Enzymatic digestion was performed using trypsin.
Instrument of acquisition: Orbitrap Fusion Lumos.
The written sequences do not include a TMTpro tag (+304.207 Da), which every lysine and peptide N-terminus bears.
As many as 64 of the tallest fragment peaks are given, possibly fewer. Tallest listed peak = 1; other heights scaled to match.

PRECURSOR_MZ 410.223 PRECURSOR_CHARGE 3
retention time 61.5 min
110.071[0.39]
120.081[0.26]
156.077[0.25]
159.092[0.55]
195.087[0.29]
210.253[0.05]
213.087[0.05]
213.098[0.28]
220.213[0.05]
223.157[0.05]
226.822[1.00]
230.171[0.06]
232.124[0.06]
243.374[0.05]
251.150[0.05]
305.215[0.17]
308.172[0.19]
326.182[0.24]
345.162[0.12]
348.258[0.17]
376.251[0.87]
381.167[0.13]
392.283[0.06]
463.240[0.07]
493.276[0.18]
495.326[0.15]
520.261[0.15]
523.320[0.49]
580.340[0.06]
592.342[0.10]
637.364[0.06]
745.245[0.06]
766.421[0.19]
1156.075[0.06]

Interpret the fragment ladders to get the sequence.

Precursor at m/z 410.223 and 3+, hence neutral mass 1227.647 Da.

Series: y; read from: C-terminus; start: water plus a proton (19.018):
y1 156.077: +137.059 = H
y2 213.098: +57.021 = G
y3 326.182: +113.084 = L/I
y4 463.240: +137.058 = H
y5 520.261: +57.021 = G
Last y ion to MH+: 708.39 = an unassigned stretch

The b ladder begins at 1.007 (a proton) and is read from the N-terminus:
b1 376.251: +375.244 = A with the terminal +304.21
b2 523.320: +147.069 = F
b4 766.421: +243.101 = possibly D + Q, or E + N, or G + W (order not shown)

Across the two ladders, b 523.320 to the complement of y 520.261: 186.08 = W

The spectrum is assigned to AFWGHIGH, calculated mass 1227.647 Da. The masses do not tell L from I, so that choice is not read from the ladders.

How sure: 0.99
Fragment ions: 110.071 Imm-H, 120.081 Imm-F, 156.077 y1, 159.092 Imm-W, 195.087 y2-H2O, 213.098 y2, 223.157 HI-CO internal, 232.124 y4(2+), 251.150 HI internal, 305.215 tag ion, 308.172 y3-H2O, 326.182 y3, 348.258 a1, 376.251 b1, 381.167 WGH internal, 463.240 y4, 495.326 a2, 520.261 y5, 523.320 b2, 766.421 b4